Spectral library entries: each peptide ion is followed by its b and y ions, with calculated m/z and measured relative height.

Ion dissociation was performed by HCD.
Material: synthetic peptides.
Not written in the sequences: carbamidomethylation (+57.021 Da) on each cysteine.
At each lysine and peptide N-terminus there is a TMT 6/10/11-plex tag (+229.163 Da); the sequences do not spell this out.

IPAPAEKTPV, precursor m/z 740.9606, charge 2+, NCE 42
215.139 16 "y2"
316.187 3 "y3"
343.254 100 "b1"
440.307 16 "b2"
485.792 8 "y7 2+"
511.344 16 "b3"
583.371 5 "b7 2+"
633.895 3 "b8 2+"
673.445 14 "y4"
802.487 8 "y5"
808.477 4 "b6"
873.524 5 "y6"
970.577 28 "y7"
1041.614 4 "y8"
1138.667 23 "y9"

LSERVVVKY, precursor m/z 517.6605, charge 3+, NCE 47
182.081 10 "y1"
343.254 71 "b1"
358.219 51 "b4 2+"
407.753 4 "b5 2+"
430.286 69 "b2"
496.826 6 "y6 2+"
506.821 6 "b7 2+"
539.339 100 "y2"
559.329 84 "b3"
604.864 6 "y8 2+"
638.407 80 "y3"
715.430 12 "b4"
737.476 49 "y4"
836.544 27 "y5"
913.567 8 "b6"
1012.635 10 "b7"

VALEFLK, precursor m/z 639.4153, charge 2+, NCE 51
329.239 99 "b1"
376.276 36 "y1"
400.276 100 "b2"
489.360 16 "y2"
513.360 39 "b3"
636.428 9 "y3"
642.402 45 "b4"
765.471 3 "y4"
789.471 4 "b5"
949.592 1 "y6"

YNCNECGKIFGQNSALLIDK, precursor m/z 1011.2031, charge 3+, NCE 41
376.276 100 "y1"
393.234 25 "b1"
491.303 36 "y2"
507.276 15 "b2"
604.387 24 "y3"
667.307 7 "b3"
717.471 17 "y4"
742.855 29 "b8 2+"
781.350 9 "b4"
799.397 9 "b9 2+"
830.555 9 "y5"
872.931 8 "b10 2+"
901.442 4 "b11 2+"
901.592 4 "y6"
910.393 9 "b5"
965.471 5 "b12 2+"
988.624 3 "y7"
1022.493 6 "b13 2+"
1066.009 6 "b14 2+"
1070.423 5 "b6"
1101.527 5 "b15 2+"
1127.445 5 "b7"
1287.747 3 "y10"

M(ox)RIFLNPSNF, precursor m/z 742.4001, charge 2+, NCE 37
166.086 34 "y1"
280.129 59 "y2"
367.161 19 "y3"
377.206 2 "b1"
453.775 9 "b5 2+"
464.214 100 "y4"
510.797 46 "b6 2+"
533.307 8 "b2"
559.323 19 "b7 2+"
578.257 10 "y5"
602.839 23 "b8 2+"
659.861 12 "b9 2+"
793.459 5 "b4"
906.543 6 "b5"
1020.586 25 "b6"
1107.595 15 "y9"